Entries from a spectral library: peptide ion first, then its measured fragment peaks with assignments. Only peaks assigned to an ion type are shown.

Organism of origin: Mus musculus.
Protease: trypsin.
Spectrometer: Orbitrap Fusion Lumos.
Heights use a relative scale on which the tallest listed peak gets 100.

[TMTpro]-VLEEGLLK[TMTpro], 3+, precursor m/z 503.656
451.319 Th / 100 (y(1)+); 832.472 Th / 84 (b(5)+); 564.403 Th / 56 (y(2)+); 646.408 Th / 45 (b(3)+); 404.282 Th / 42 (b(1)+)
517.366 Th / 34 (b(2)+); 775.451 Th / 19 (b(4)+); 945.555 Th / 14 (b(6)+); 305.214 Th / 12 (intact tag); 376.287 Th / 10 (a(1)+)
917.561 Th / 8 (a(6)+); 241.081 Th / 4 (int(EE-H2O)); 618.414 Th / 4 (a(3)+); 814.461 Th / 4 (b(5)-H2O+); 734.508 Th / 4 (y(4)+)
143.117 Th / 4 (int(GL-CO)); 282.705 Th / 4 (y(2)++); 259.092 Th / 3 (int(EE)); 677.487 Th / 3 (y(3)+); 747.455 Th / 3 (a(4)+)
243.133 Th / 2 (int(LE)); 187.071 Th / 2 (int(EG)); 804.479 Th / 2 (a(5)+); 489.371 Th / 2 (a(2)+); 298.103 Th / 2 (int(EEG-H2O))
171.112 Th / 1 (int(GL)); 169.060 Th / 1 (int(EG-H2O)); 316.114 Th / 1 (int(EEG)); 927.546 Th / 1 (b(6)-H2O+)
Est. probability: 99%

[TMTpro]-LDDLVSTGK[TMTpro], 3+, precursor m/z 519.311
648.351 Th / 100 (b(3)+); 761.436 Th / 76 (b(4)+); 508.340 Th / 42 (y(2)+); 696.419 Th / 21 (y(4)+); 451.319 Th / 21 (y(1)+)
609.388 Th / 13 (y(3)+); 860.504 Th / 9 (b(5)+); 305.214 Th / 9 (intact tag); 418.298 Th / 9 (b(1)+); 533.324 Th / 7 (b(2)+)
733.440 Th / 7 (a(4)+); 929.523 Th / 4 (b(6)-H2O+); 161.092 Th / 3 (int(ST-CO)); 189.087 Th / 2 (int(ST)); 390.303 Th / 2 (a(1)+)
171.076 Th / 2 (int(ST-H2O)); 339.708 Th / 2 (y(4)-H2O++); 159.076 Th / 1 (int(TG)); 832.509 Th / 1 (a(5)+)
Est. probability: 99%

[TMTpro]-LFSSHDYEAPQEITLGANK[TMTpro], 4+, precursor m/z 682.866
1354.657 Th / 100 (b(9)+); 1283.621 Th / 84 (b(8)+); 991.515 Th / 73 (b(6)+); 693.420 Th / 30 (y(4)+); 1154.578 Th / 28 (b(7)+)
565.363 Th / 21 (b(2)+); 451.319 Th / 19 (y(1)+); 226.118 Th / 18 (int(PQ)); 355.161 Th / 18 (int(PQE)); 1255.626 Th / 13 (a(8)+)
1126.583 Th / 13 (a(7)+); 739.430 Th / 12 (b(4)+); 1579.768 Th / 11 (b(11)+); 305.214 Th / 10 (intact tag); 1336.647 Th / 10 (b(9)-H2O+)
1708.810 Th / 9 (b(12)+); 876.488 Th / 9 (b(5)+); 636.399 Th / 8 (y(3)+); 110.071 Th / 8 (imm(H)); 418.298 Th / 7 (b(1)+)
548.336 Th / 6 (y(2)-NH3+); 806.504 Th / 6 (y(5)+); 848.494 Th / 6 (a(5)+); 187.144 Th / 6 (int(IT-CO)); 1451.710 Th / 5 (b(10)+)
1265.609 Th / 5 (b(8)-H2O+); 652.398 Th / 5 (b(3)+); 215.139 Th / 5 (int(IT)); 197.128 Th / 5 (int(IT-H2O)); 907.552 Th / 4 (y(6)+)
258.108 Th / 4 (int(QE)); 136.075 Th / 3 (imm(Y)); 1551.774 Th / 3 (a(11)+); 721.419 Th / 3 (b(4)-H2O+); 120.081 Th / 3 (imm(F))
1326.663 Th / 3 (a(9)+); 858.479 Th / 3 (b(5)-H2O+); 198.123 Th / 3 (int(PQ-CO)); 676.394 Th / 3 (y(4)-NH3+); 171.113 Th / 3 (int(LG))
973.505 Th / 3 (b(6)-H2O+); 468.245 Th / 2 (int(PQEI)); 253.093 Th / 2 (int(HD)); 426.198 Th / 2 (int(EAPQ)); 1680.816 Th / 2 (a(12)+)
Est. probability: 99%

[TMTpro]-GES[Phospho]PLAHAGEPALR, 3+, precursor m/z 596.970
713.393 Th / 100 (y(7)+); 642.356 Th / 67 (y(6)+); 560.299 Th / 50 (b(3)-H3PO4+); 456.292 Th / 47 (y(4)+); 110.071 Th / 45 (imm(H))
850.452 Th / 41 (y(8)+); 841.473 Th / 41 (b(6)-H3PO4+); 425.730 Th / 39 (y(8)++); 921.488 Th / 28 (y(9)+); 770.437 Th / 26 (b(5)-H3PO4+)
175.119 Th / 22 (y(1)+); 209.103 Th / 22 (int(AH)); 564.311 Th / 16 (precursor-H3PO4+++); 181.108 Th / 12 (int(AH-CO)); 305.214 Th / 12 (intact tag)
657.353 Th / 11 (b(4)-H3PO4+); 439.266 Th / 11 (y(4)-NH3+); 489.769 Th / 10 (b(7)-H3PO4++); 566.317 Th / 10 (y(11)++); 491.278 Th / 9 (b(2)+)
868.412 Th / 8 (b(5)+); 395.167 Th / 7 (int(HAGE)); 939.450 Th / 7 (b(6)+); 1131.624 Th / 7 (y(11)+); 461.248 Th / 6 (y(9)++)
362.235 Th / 6 (b(1)+); 158.092 Th / 5 (y(1)-NH3+); 658.277 Th / 5 (b(3)+); 618.320 Th / 5 (b(10)-H3PO4++); 525.289 Th / 5 (b(8)-H3PO4++)
1034.569 Th / 5 (y(10)+); 840.417 Th / 5 (a(5)+); 585.334 Th / 4 (y(5)+)
Est. probability: 99%